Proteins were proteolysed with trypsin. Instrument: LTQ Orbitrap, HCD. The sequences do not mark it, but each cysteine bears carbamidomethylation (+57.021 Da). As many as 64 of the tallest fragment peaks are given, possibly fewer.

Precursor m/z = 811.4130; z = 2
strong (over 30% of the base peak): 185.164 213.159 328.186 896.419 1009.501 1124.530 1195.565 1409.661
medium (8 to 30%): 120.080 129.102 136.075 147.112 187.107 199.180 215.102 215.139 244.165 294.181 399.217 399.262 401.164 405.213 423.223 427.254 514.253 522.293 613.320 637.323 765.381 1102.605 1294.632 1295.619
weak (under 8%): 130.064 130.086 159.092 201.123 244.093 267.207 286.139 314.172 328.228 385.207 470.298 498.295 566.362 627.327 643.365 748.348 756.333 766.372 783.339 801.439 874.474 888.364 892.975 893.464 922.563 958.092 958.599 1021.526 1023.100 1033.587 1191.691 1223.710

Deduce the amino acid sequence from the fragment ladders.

Precursor m/z 811.4130, charge 2+, neutral mass 1620.811 Da.

y series read C-terminus first; origin at water plus a proton (19.018):
y1 147.112: +128.094 = K
y2 294.181: +147.069 = F
y3 423.223: +129.042 = E
y4 522.293: +99.070 = V
y5 637.323: +115.030 = D
y6 765.381: +128.058 = Q
y7 896.419: +131.038 = M
y8 1009.501: +113.082 = L/I
y9 1124.530: +115.029 = D
y10 1195.565: +71.035 = A
y11 1294.632: +99.067 = V
y12 1409.661: +115.029 = D
Gap from the last y ion to MH+: 212.16 = possibly L/I + V

b ladder from the N-terminus, baseline proton = 1.007:
b2 213.159: +212.152 = possibly L/I + V
b3 328.186: +115.027 = D
b4 427.254: +99.068 = V
b5 498.295: +71.041 = A
b6 613.320: +115.025 = D

Combined: [gap 212.152]DVADLMQDVEFK. These steps give only the mass of each gap. L is written for L/I.

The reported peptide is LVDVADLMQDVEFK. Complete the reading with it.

LV weighs 212.152, for the gap of 212.152.
Whole peptide: calculated 1620.807 Da, measured 1620.811.

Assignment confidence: 0.99
Fragment assignments: 120.080 = F immonium, 129.102 = y1-H2O, 130.086 = y1-NH3, 147.112 = y1, 185.164 = a2, 187.107 = internal-VD-CO, 213.159 = b2, 215.102 = internal-VD, 244.093 = internal-QD, 286.139 = internal-DVA, 294.181 = y2, 314.172 = internal-VDV, 328.186 = b3, 385.207 = internal-VDVA, 399.262 = a4, 401.164 = internal-DVAD, 405.213 = y3-H2O, 423.223 = y3, 427.254 = b4, 470.298 = a5, 498.295 = b5, 522.293 = y4, 613.320 = b6, 637.323 = y5, 748.348 = y6-NH3, 765.381 = y6, 896.419 = y7, 1009.501 = y8, 1124.530 = y9, 1195.565 = y10, 1294.632 = y11, 1409.661 = y12